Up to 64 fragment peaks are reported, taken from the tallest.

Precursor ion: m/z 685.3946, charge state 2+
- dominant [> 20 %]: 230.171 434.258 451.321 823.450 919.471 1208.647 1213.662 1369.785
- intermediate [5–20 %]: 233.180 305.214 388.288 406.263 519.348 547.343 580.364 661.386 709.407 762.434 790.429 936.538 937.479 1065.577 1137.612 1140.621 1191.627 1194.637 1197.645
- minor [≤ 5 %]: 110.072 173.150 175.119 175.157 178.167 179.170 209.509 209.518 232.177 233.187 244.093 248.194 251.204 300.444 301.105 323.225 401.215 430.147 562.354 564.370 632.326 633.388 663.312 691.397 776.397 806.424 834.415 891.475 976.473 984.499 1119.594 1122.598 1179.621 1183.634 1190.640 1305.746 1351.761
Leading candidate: [TMTpro]-ELGDSP[Oxidation]K[TMTpro]
Confidence: about even, 40%
Not ruled out: [TMTpro]-EIDAEGK[TMTpro], less likely, 10%
More than one sequence is compatible with the scan.
Fragment matches, assuming the first:
305.214 whole tag
406.263 a(1)
434.258 b(1)
451.321 y(1)
519.348 a(2)
547.343 b(2)
564.370 y(2)
633.388 y(3)-H2O
806.424 b(5)
823.450 y(5)
891.475 a(6)
919.471 b(6)
936.538 y(6)
1369.785 precursor

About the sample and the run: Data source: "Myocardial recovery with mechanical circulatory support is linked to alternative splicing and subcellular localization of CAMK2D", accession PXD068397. Species of origin: Homo sapiens. Protein cleavage by trypsin. Instrument for these spectra: Q Exactive HF-X. Where isotope peaks gave a fragment's charge, it was converted to its singly charged m/z.